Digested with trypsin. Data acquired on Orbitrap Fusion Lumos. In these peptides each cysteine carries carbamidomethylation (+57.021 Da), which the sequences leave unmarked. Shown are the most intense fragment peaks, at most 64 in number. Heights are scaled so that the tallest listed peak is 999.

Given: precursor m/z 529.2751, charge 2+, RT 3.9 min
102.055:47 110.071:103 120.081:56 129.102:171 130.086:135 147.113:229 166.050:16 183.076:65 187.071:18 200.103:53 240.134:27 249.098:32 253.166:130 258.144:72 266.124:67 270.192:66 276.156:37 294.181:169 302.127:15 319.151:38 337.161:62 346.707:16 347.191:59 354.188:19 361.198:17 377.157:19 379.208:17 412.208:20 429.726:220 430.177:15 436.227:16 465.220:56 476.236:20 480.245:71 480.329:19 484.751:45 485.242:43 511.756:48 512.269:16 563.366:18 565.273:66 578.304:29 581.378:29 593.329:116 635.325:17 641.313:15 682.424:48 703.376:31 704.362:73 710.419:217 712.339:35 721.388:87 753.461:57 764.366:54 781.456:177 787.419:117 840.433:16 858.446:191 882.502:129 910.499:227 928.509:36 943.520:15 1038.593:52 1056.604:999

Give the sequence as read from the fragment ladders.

Neutral precursor mass: 1056.536 Da, from m/z 529.2751 at charge 2+.

y ladder (C-terminus first), start = water + proton (19.018):
y1 147.113: +128.095 = K
y2 294.181: +147.068 = F
y? 480.245: +186.064 = possibly W, or A + D, or E + G
y? 593.329: +113.084 = L/I
y? 721.388: +128.059 = Q
y? 858.446: +137.058 = H
Gap from the last y ion to MH+: 199.10 = possibly A + Q

For the b series, read from the N-terminus and start from a proton (1.007):
b2 200.103: +199.096 = possibly A + Q
b3 337.161: +137.058 = H
b4 465.220: +128.059 = Q
b5 578.304: +113.084 = L/I
b6 635.325: +57.021 = G
b7 764.366: +129.041 = E
Mass difference, last b ion to MH+ minus H2O: 275.17 = possibly F + K

These steps get as far as <gap 199.096>HQLGEFK, leaving the gaps open. Each L may be isoleucine.

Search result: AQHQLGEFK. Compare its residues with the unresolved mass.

AQ weighs 199.096, for the gap of 199.096.
The peptide's calculated mass is 1056.535 Da.

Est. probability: 0.99
Interpreted peaks:
147.113	y(1)
429.726	y(7)++
858.446	y(7)
129.102	y(1)-H2O
294.181	y(2)
130.086	y(1)-NH3
593.329	y(5)
110.071	immonium H
721.388	y(6)
704.362	y(6)-NH3
480.245	y(4)
183.076	b(2)-NH3
337.161	b(3)
120.081	immonium F
465.220	b(4)
764.366	b(7)
200.103	b(2)
102.055	immonium E
484.751	y(8)-H2O++
485.242	y(8)-NH3++
319.151	b(3)-H2O
703.376	y(6)-H2O
578.304	b(5)
635.325	b(6)
361.198	y(6)++
379.208	internal HQL
840.433	y(7)-H2O
436.227	internal HQLG